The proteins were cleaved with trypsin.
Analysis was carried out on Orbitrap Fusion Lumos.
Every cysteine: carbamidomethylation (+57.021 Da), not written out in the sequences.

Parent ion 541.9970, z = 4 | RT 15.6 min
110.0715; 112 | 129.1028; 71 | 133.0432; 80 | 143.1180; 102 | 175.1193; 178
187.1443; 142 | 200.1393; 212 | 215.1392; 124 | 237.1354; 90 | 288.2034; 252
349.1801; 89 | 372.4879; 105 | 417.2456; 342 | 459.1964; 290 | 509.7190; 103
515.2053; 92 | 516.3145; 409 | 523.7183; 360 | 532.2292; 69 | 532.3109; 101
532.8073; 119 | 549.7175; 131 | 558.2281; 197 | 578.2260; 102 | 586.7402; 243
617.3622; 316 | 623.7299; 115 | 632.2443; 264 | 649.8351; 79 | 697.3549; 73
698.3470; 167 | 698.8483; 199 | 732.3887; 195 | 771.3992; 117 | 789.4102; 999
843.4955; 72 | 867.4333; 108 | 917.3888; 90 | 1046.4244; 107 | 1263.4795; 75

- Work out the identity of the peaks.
  y1 175.1193; y2 288.2034; y3 417.2456; y4 516.3145; y5 617.3622; y6 732.3887; y7 789.4102; b2 237.1354; b8 917.3888; b8^2 459.1964; b9 1046.4244; b9^2 523.7183; b11 1263.4795; b11^2 632.2443; y7-H2O 771.3992; b9-NH3^2 515.2053; b11-NH3^2 623.7299; imm. H 110.0715; imm. C(cam) 133.0432

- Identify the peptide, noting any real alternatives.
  {"VHAHDENNECGIGDTVEIR": "99%"}

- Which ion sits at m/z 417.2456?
  m/z 417.2456 is assigned as y3, that is, the last 3 residues (EIR), charge 1+.

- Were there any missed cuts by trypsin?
  The peptide contains none.

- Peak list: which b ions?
  b2, b8, b9 and b11.